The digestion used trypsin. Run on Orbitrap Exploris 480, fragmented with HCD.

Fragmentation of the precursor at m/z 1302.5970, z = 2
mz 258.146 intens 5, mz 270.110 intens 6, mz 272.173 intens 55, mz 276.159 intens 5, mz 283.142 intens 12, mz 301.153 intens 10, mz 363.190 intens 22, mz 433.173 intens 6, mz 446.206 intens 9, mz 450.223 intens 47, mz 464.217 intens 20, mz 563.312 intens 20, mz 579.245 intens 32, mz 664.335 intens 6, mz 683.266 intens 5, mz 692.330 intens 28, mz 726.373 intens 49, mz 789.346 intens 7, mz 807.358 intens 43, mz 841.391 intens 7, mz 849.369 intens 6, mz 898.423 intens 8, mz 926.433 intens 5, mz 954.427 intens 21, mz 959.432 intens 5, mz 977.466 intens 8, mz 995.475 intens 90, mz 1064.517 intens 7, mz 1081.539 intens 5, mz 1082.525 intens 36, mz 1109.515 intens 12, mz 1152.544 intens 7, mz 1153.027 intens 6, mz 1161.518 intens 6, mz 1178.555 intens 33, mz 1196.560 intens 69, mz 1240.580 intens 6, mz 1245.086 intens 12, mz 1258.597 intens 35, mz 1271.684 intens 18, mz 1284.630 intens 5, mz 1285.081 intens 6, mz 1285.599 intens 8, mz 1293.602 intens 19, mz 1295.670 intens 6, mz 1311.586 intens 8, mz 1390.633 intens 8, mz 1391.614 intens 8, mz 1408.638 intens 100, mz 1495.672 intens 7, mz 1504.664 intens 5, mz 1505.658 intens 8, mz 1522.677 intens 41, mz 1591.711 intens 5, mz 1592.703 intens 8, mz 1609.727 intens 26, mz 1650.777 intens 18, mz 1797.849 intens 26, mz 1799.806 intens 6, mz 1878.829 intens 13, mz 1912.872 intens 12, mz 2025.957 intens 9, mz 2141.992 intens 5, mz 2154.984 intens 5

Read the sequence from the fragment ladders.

The precursor at m/z 1302.5970, charge 2+, has a neutral mass of 2603.179 Da.

Here is the y series, read from the C-terminus and starting from water plus a proton (19.018):
y2 276.159: +257.141 = possibly E + K, or R + T (order not shown)
y3 363.190: +87.031 = S
y4 450.223: +87.033 = S
y5 563.312: +113.089 = L/I
y6 726.373: +163.061 = Y
y8 898.423: +172.050 = possibly D + G (order not shown)
y9 995.475: +97.052 = P
y10 1109.515: +114.040 = N
y12 1311.586: +202.071 = possibly A + M, or D + S (order not shown)
y14 1522.677: +211.091 = possibly N + P (order not shown)
y15 1650.777: +128.100 = K
y16 1797.849: +147.072 = F
y17 1912.872: +115.023 = D
y18 2025.957: +113.085 = L/I
Delta mass, final y ion to intact peptide (MH+): 578.23 = a gap, left open

We read the b series from the N-terminus, starting from a proton (1.007):
b? 301.153: +300.146 = a gap, left open
b? 464.217: +163.064 = Y
b? 579.245: +115.028 = D
b? 692.330: +113.085 = L/I
b? 807.358: +115.028 = D
b? 954.427: +147.069 = F
b? 1082.525: +128.098 = K
b? 1196.560: +114.035 = N
b? 1408.638: +212.078 = possibly D + P (order not shown)
b? 1495.672: +87.034 = S
b? 1609.727: +114.055 = N
b? 1878.829: +269.102 = a gap, left open
b? 2154.984: +276.155 = possibly L/I + Y (order not shown)

Across the two ladders, b 1196.560 to the complement of y 1311.586: 97.05 = P
Across the two ladders, b 1408.638 to the complement of y 1311.586: 115.03 = D

Partial sequence: [gap 300.146]YDLDFKNPDSNP[gap 172.050]YLSS[gap 257.141]. Leu and Ile weigh the same, so both are written L.

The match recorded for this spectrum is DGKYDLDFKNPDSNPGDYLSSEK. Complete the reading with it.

300.146 = DGK (calculated 300.143)
172.050 = GD (calculated 172.048)
257.141 = EK (calculated 257.138)
The peptide's calculated mass is 2603.166 Da.

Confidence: 0.99
Fragment matches: {"258.146": "y2-H2O", "270.110": "int PGD", "276.159": "y2", "283.142": "b3-H2O", "301.153": "b3", "363.190": "y3", "433.173": "int PGDY", "446.206": "b4-H2O", "450.223": "y4", "464.217": "b4", "563.312": "y5", "579.245": "b5", "664.335": "a6", "692.330": "b6", "726.373": "y6", "789.346": "b7-H2O", "807.358": "b7", "898.423": "y8", "926.433": "a8", "954.427": "b8", "977.466": "y9-H2O", "995.475": "y9", "1064.517": "b9-H2O", "1082.525": "b9", "1109.515": "y10", "1178.555": "b10-H2O", "1196.560": "b10", "1245.086": "y22²⁺", "1311.586": "y12", "1390.633": "b12-H2O", "1391.614": "b12-NH3", "1408.638": "b12", "1495.672": "b13", "1504.664": "y14-H2O", "1505.658": "y14-NH3", "1522.677": "y14", "1591.711": "b14-H2O", "1592.703": "b14-NH3", "1609.727": "b14", "1650.777": "y15", "1797.849": "y16", "1878.829": "b17", "1912.872": "y17", "2025.957": "y18", "2154.984": "b19"}